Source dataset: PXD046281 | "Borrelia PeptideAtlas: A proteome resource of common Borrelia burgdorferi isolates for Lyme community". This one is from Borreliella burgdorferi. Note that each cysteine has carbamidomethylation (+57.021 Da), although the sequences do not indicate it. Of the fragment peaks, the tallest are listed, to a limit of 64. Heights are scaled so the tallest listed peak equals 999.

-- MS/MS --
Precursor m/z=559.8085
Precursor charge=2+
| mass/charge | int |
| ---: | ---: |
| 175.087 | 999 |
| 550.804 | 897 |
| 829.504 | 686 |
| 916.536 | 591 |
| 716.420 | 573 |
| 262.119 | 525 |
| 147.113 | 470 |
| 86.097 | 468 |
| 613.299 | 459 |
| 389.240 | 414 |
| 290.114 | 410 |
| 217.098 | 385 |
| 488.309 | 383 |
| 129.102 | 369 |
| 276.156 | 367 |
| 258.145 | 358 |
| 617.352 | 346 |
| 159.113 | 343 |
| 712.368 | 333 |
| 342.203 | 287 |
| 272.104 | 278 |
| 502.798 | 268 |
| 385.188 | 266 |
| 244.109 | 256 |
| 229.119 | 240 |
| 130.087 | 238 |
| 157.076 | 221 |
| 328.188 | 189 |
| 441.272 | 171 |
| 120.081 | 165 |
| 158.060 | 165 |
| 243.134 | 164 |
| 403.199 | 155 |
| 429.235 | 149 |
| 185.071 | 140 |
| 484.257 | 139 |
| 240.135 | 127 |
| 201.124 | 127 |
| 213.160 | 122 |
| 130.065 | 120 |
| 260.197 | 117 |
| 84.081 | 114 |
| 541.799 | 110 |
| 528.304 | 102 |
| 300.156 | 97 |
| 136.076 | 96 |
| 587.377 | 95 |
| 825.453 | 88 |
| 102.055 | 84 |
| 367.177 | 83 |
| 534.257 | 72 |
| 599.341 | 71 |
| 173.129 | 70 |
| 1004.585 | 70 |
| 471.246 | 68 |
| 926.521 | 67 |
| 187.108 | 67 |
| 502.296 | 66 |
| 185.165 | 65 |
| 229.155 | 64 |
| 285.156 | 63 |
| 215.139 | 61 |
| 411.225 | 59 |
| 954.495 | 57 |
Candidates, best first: {"W(+15.99)SLVEVLEK": 0.99}
Modifications: oxidation on W1; Chemical formula: C52H83N11O16; Calculated mass: 1117.6019 Da; Intensity explained: 78%; Bond coverage: 8 of 8; Precursor neutral mass: 1117.602 Da
Peak assignments: 84.08 is imm(K-NH3) | 86.10 is imm(L/I) | 102.06 is imm(E) | 129.10 is y1-H2O | 130.09 is y1-NH3 | 147.11 is y1 | 173.13 is int(SL-CO) | 175.09 is a1 | 185.17 is int(LV-CO) | 201.12 is int(SL) | 213.16 is int(LV) | 215.14 is int(LE-CO) | 229.12 is int(VE) | 243.13 is int(LE) | 258.15 is y2-H2O | 262.12 is a2 | 272.10 is b2-H2O | 276.16 is y2 | 290.11 is b2 | 328.19 is int(VEV) | 342.20 is int(LVE) | 385.19 is b3-H2O | 389.24 is y3 | 403.20 is b3 | 429.24 is int(SLVE) | 441.27 is int(LVEV) | 471.25 is int(EVLE) | 484.26 is b4-H2O | 488.31 is y4 | 550.80 is precursor-H2O++ | 599.34 is y5-H2O | 613.30 is b5-H2O | 617.35 is y5 | 712.37 is b6-H2O | 716.42 is y6 | 825.45 is b7-H2O | 829.50 is y7 | 916.54 is y8 | 954.50 is b8-H2O